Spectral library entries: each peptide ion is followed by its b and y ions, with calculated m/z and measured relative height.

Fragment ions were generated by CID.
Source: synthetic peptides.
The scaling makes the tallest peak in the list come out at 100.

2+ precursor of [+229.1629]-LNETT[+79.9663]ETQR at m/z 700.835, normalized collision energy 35
267.138	1	y4^2
303.178	14	y2
343.254	23	b1
404.225	55	y3
408.168	6	y6^2
457.297	13	b2
472.690	16	y7^2
533.268	100	y4
586.340	89	b3
687.387	17	b4
714.282	2	y5
815.329	19	y6
868.401	4	b5
944.372	1	y7
997.444	24	b6
1058.415	17	y8
1098.492	9	b7
1226.550	21	b8

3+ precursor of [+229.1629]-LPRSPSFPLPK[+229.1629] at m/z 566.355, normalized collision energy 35
237.168	5	y2^2
298.708	10	b3^2
342.224	7	b4^2
343.254	12	b1
376.276	10	y1
415.771	1	y5^2
434.266	9	b6^2
473.328	100	y2
507.800	15	b7^2
551.329	2	y8^2
556.327	35	b8^2
586.413	6	y3
596.408	1	b3
612.869	24	b9^2
661.395	2	b10^2
677.906	46	y10^2
683.465	30	y4
830.534	4	y5
867.525	2	b6
1014.619	12	y7
1101.651	1	y8
1224.730	6	b9

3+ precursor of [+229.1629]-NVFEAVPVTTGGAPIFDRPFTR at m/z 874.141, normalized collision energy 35
338.698	86	y5^2
344.213	27	b1
423.235	2	y3
443.282	27	b2
469.746	2	y7^2
520.288	36	y4
574.814	20	y9^2
590.350	19	b3
610.333	9	y10^2
638.844	10	y11^2
667.354	8	y12^2
676.389	31	y5
717.878	11	y13^2
719.393	37	b4
768.402	10	y14^2
790.430	63	b5
791.416	30	y6
817.936	7	y15^2
866.462	31	y16^2
889.498	71	b6
951.515	36	y18^2
1016.037	20	y19^2
1051.068	28	b18^2
1051.568	5	y8
1085.619	14	b8
1089.571	100	y20^2
1139.105	41	y21^2
1148.621	5	y9
1173.128	5	b20^2
1186.667	7	b9
1219.658	3	y10
1223.652	21	b21^2
1276.680	2	y11
1287.715	4	b10
1333.701	2	y12
1344.736	1	b11
1434.749	1	y13
1472.795	11	b13
1731.918	2	y16
1830.000	1	b16
1945.027	12	b17

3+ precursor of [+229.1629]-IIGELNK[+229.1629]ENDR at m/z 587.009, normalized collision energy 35
175.119	7	y1
343.254	10	b1
404.189	8	y3
445.748	2	y5^2
456.338	8	b2
502.770	2	y6^2
513.360	3	b3
533.231	2	y4
559.312	29	y7^2
613.897	8	b7^2
623.833	1	y8^2
642.402	19	b4
652.344	9	y9^2
678.419	25	b8^2
708.886	22	y10^2
735.440	8	b9^2
755.486	3	b5
792.953	100	b10^2
869.529	2	b6

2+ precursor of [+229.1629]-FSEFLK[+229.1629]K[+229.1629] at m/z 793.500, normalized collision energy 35
376.276	51	y1
377.239	43	b1
464.271	26	b2
497.347	41	y4^2
561.868	9	y5^2
593.313	81	b3
605.384	83	y6^2
733.534	81	y2
740.382	56	b4
846.618	49	y3
853.466	42	b5
993.686	100	y4
1122.729	28	y5
1209.761	87	y6
1210.724	93	b6

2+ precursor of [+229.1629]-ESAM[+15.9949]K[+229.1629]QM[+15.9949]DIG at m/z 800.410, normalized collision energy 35
359.213	6	b1
446.245	2	b2
451.186	1	y4
511.291	1	b5^2
517.282	2	b3
575.321	5	b6^2
648.838	5	b7^2
664.317	2	b4
706.352	100	b8^2
762.894	25	b9^2
936.502	2	y6
1021.575	2	b5
1149.634	2	b6
1154.575	2	y8
1241.607	4	y9

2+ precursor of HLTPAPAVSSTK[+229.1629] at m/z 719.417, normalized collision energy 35
251.150	15	b2
352.198	9	b3
376.276	13	y1
459.777	9	y7^2
495.295	4	y8^2
520.288	5	b5
531.783	4	b11^2
543.821	4	y9^2
564.355	4	y3
594.345	20	y10^2
617.341	2	b6
651.387	15	y4
688.378	100	b7
750.456	2	y5
787.446	4	b8
821.493	4	y6
874.478	4	b9
918.546	11	y7
961.510	2	b10
989.583	4	y8
1086.636	40	y9
1187.683	27	y10

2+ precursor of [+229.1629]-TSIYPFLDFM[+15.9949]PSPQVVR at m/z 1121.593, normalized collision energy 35
418.250	22	b2
531.334	56	b3
694.397	100	b4
782.452	33	y7
1051.603	11	b7
1076.556	67	y9
1166.630	100	b8
1191.583	11	y10
1313.698	11	b9
1460.733	11	b10
1548.788	78	y13
1711.851	22	y14

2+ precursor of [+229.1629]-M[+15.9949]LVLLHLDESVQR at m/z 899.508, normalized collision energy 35
489.278	40	y4
589.358	20	b3
618.321	100	y5
702.442	40	b4
733.348	20	y6
815.526	40	b5
846.432	40	y7
983.490	80	y8
1096.575	60	y9
1180.696	40	b8
1209.659	60	y10
1308.727	20	y11
1309.739	20	b9
1421.811	20	y12

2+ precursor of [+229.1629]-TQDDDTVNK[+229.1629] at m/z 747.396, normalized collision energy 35
331.218	5	b1
376.276	16	y1
459.276	7	b2
460.748	2	y6^2
490.319	23	y2
518.261	1	y7^2
574.303	75	b3
589.387	13	y3
689.330	66	b4
690.435	100	y4
804.357	83	b5
805.462	74	y5
905.405	10	b6
920.489	72	y6
1004.473	18	b7
1035.516	13	y7
1118.516	18	b8
1163.574	11	y8

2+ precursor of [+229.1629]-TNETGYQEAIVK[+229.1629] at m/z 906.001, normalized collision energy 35
331.218	12	b1
376.276	100	y1
445.261	17	b2
475.344	91	y2
574.303	56	b3
588.428	42	y3
619.353	2	y9^2
659.465	76	y4
675.351	37	b4
732.373	27	b5
788.508	36	y5
895.436	26	b6
916.567	18	y6
1023.494	38	b7
1079.630	17	y7
1136.651	42	y8
1152.537	69	b8
1223.574	67	b9
1237.699	57	y9
1336.658	80	b10
1366.742	9	y10
1435.727	89	b11
1480.785	20	y11

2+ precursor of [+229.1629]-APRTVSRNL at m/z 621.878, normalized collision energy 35
301.207	9	b1
398.260	1	b2
402.246	1	y3
421.258	2	b6^2
471.778	9	y8^2
489.278	1	y4
499.309	38	b7^2
554.361	3	b3
556.330	100	b8^2
588.346	3	y5
655.409	1	b4
689.394	5	y6
754.477	1	b5
841.509	2	b6
942.548	3	y8
997.610	1	b7